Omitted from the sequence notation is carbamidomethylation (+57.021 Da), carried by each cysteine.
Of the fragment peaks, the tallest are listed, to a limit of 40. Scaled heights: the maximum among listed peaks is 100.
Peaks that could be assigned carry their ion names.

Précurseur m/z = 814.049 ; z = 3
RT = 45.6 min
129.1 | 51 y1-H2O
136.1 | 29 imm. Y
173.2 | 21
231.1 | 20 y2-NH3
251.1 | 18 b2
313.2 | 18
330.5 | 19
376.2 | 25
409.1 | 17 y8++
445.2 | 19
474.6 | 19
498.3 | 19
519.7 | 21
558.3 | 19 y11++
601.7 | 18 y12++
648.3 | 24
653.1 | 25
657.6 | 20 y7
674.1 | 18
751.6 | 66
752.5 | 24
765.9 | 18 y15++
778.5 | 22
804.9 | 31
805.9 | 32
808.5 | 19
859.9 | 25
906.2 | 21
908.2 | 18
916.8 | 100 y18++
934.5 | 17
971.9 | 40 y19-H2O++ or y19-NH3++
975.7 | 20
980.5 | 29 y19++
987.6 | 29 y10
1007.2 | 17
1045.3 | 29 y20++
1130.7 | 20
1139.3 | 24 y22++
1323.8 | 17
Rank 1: YSTEQN[Deamidated]GEDVNSKGICPAALGTK
Est. probability: 80%
Other candidates: YSTEQNGEDVN[Deamidated]SKGICPAALGTK (10%)
The peaks do not settle the modification site.

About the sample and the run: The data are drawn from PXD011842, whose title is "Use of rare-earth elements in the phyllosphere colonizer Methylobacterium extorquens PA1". The sample material stems from Methylorubrum extorquens PA1. Conditions of this sample: strain: PA1; material: bacterial cells; setting: in planta (Arabidopsis thaliana phyllosphere). Enzymatic digestion was performed using trypsin. Recorded with HCD fragmentation (instrument: Orbitrap Fusion). Fragment masses are of low resolution, good to about 0.5 m/z.